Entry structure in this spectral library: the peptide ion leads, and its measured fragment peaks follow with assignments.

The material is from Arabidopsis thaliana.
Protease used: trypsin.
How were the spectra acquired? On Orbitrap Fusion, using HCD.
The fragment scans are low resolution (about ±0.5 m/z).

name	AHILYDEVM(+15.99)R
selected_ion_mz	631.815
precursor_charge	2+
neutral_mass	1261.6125
m/z	abundance	annotation
203.03	7
209.14	100	b2
215.10	7
223.12	7
229.23	20
322.27	51	y2 or b3
323.18	9
357.28	7	b6++
435.34	11	b4
486.33	9
564.26	6
583.75	13
596.25	11	y9++
597.04	6
599.75	8
600.39	10
601.22	10
614.23	8
623.25	14
665.29	9	y5
764.34	26
765.36	8
828.35	24	y6
829.45	9	y6 M+1
851.35	10
877.48	49
878.47	27
895.41	7
941.45	33	y7
942.38	15	y7 M+1
947.43	7
950.45	6
982.44	9
990.57	50
991.52	19
1049.45	9
1054.51	29	y8
1055.50	13	y8 M+1
1069.41	16
1166.48	10
Chance of being right: 0.99

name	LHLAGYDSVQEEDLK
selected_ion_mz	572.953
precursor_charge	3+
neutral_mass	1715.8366
m/z	abundance	annotation
204.16	15
217.11	86
245.07	27
251.13	27	b2
260.09	29	y2
314.25	19
364.23	24	b3
372.27	10
375.22	12	y3
429.14	10	b8++
435.28	13	b4
484.08	9
485.17	15
486.44	10
492.33	12	b5
504.23	19	y4
586.34	14
615.28	12	y5-H2O
633.29	31	y5
634.19	14	y5 M+1
655.39	25	b6
656.30	10	b6 M+1
699.44	12
743.32	26	y6-H2O
744.40	62
745.49	24
761.39	65	y6
761.97	9
762.41	21
770.45	24	b7
771.35	16
772.38	11
801.51	25
839.45	47
840.34	15
857.40	34	b8
858.33	23	b8 M+1
860.44	14	y7
902.52	100
1015.51	13
Chance of being right: 0.99

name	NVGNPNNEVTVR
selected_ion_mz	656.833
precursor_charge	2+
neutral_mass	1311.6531
m/z	abundance	annotation
212.08	3
214.08	42	b2
215.08	5
254.04	3	b3-NH3
271.17	10	b3
281.08	4
323.16	3
340.23	6
351.10	3
368.17	3	b4-NH3
375.23	10	y3
385.20	5	b4
456.32	8	y4-H2O
464.95	44	y8++
474.27	8	y4
504.68	4
554.32	3
555.28	4
596.35	4	b6
603.33	7	y5
717.37	10	y6
718.47	4	y6 M+1
814.33	3	y7-NH3
831.51	10	y7
832.45	5	y7 M+1
911.39	7	y8-NH3
912.37	3	y8-NH3 M+1
928.09	7
928.51	100	y8
929.56	56	y8 M+1
931.32	3
1042.49	13	y9
1043.62	7	y9 M+1
1082.44	9	y10-NH3
1099.53	67	y10
1100.57	38	y10 M+1
1101.56	4
1102.27	3
1208.51	3
1209.57	4
Chance of being right: 0.99

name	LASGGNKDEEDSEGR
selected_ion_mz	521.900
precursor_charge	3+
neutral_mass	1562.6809
m/z	abundance	annotation
226.31	4
232.13	6	y2
272.12	7	b3
448.18	14	y4
449.10	3	y4 M+1
475.41	3
502.00	4
506.54	3
509.51	3
510.76	4
563.25	10	y5
590.09	4
601.27	3
609.77	4
619.01	3
638.28	8
646.86	5	y12++
647.39	3
648.79	3
674.20	3	y6-H2O
681.33	4	y13-H2O++
681.86	18
684.00	3
690.52	100	y13++
691.39	12
692.37	13	y6
695.13	6
699.28	3
708.08	4
709.23	6
716.75	3	y14-H2O++
717.25	7
726.10	47	y14++
727.44	3
728.74	3
803.26	4	y7-H2O
821.28	13	y7
936.35	22	y8
937.25	14	y8 M+1
1064.41	10	y9
Chance of being right: 0.99